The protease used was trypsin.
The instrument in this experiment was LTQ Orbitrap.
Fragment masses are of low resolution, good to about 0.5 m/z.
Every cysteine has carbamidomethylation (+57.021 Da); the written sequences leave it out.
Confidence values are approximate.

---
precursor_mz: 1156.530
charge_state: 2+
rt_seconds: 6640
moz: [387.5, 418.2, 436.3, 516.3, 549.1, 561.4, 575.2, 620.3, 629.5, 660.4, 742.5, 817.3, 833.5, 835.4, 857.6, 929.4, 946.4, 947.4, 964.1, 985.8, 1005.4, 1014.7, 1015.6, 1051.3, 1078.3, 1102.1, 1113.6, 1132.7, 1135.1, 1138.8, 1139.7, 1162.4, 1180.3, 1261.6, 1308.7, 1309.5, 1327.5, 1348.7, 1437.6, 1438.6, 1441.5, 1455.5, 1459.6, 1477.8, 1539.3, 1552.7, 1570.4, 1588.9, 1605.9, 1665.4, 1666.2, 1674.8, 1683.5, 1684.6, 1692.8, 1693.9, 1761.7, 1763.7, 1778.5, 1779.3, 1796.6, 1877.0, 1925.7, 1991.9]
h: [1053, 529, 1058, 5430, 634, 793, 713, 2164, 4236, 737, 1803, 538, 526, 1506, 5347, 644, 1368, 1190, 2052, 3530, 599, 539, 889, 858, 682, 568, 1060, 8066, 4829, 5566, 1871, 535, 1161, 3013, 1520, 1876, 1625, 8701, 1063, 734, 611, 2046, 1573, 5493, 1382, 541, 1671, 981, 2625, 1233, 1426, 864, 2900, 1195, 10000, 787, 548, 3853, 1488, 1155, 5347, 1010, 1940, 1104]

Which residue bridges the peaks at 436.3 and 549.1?
A gap of 112.8 fits leucine or isoleucine (L/I), residue mass 113.1.

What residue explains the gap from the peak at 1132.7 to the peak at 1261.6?
With a residue mass of 129.0, glutamate (E) matches the gap of 128.9.

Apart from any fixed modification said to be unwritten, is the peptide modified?
No, there is none to report.

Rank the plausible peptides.
CCDLASQESEFQDIIEVIR (0.99)

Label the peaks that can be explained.
y14 = 1692.8, y11 = 1348.7, y9 = 1132.7, y12 = 1477.8, y4 = 516.3, y7 = 857.6, b15 = 1796.6, y5 = 629.5, y15 = 1763.7, y8 = 985.8, y10 = 1261.6, b14 = 1683.5, y13 = 1605.9, b5 = 620.3, b8 = 964.1, b12 = 1455.5, b16 = 1925.7, b11-H2O = 1309.5, y6 = 742.5, b13 = 1570.4, b11 = 1327.5, y12-H2O = 1459.6, b7 = 835.4, b8-H2O = 946.4, b14-H2O = 1665.4, b14 iso1 = 1684.6, b10 = 1180.3, y17 = 1991.9, b12-H2O = 1437.6, b3 = 436.3, y3 = 387.5, y16 = 1877.0, y13-NH3 = 1588.9, y14-H2O = 1674.8, b9 = 1051.3, y14 iso1 = 1693.9, b4 = 549.1, b13-H2O = 1552.7, b7-H2O = 817.3, b10-H2O = 1162.4, b3-H2O = 418.2

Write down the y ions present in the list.
y3, y4, y5, y6, y7, y8, y9, y10, y11, y12, y13, y14, y15, y16 and y17.

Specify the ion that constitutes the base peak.
m/z 1692.8 corresponds to y14, i.e. the last 14 residues (SQESEFQDIIEVIR), charge 1+.

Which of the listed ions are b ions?
b3, b4, b5, b7, b8, b9, b10, b11, b12, b13, b14, b15 and b16.